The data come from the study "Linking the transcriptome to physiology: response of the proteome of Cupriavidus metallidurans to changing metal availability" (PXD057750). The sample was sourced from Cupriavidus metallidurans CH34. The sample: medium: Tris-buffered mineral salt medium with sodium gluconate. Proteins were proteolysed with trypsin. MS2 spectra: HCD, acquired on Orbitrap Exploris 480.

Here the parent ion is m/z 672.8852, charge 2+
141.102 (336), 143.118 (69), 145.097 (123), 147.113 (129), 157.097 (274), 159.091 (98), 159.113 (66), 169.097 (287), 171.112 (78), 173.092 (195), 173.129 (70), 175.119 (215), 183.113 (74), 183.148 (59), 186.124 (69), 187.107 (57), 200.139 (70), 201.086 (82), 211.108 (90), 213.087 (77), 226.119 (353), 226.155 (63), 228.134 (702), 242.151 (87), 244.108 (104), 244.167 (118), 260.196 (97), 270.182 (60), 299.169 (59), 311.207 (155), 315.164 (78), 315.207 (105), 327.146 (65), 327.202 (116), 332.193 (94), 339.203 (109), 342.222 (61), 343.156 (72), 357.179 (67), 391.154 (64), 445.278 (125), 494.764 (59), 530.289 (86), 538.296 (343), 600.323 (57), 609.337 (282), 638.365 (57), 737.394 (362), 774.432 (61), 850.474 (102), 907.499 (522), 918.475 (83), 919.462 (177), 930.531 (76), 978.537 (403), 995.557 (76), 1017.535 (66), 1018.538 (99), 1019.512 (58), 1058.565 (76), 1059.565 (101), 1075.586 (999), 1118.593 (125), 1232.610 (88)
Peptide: GVLPAGLQGTLYR
Est. probability: 0.99
Could also be: none
Modifications: none | Theoretical neutral mass: 1343.7561 Da | Bond coverage: 8 of 12 | From protein: Carotenoid oxygenase (carX, Q1LBH3) | Position in protein: 40-52 | Protein's organism: Cupriavidus metallidurans | Order not fixed by the main ion series: G1-V2, G9-Y12
Explained peaks: 157.097 -> b(2), 175.119 -> y(1), 226.119 -> int. PAG, 242.151 -> int. AGL, 270.182 -> b(3), 299.169 -> int. GLQ, 339.203 -> int. LPAG, 538.296 -> y(10)(2+), 609.337 -> y(5), 737.394 -> y(6), 850.474 -> y(7), 907.499 -> y(8), 978.537 -> y(9), 1058.565 -> y(10)-NH3, 1075.586 -> y(10)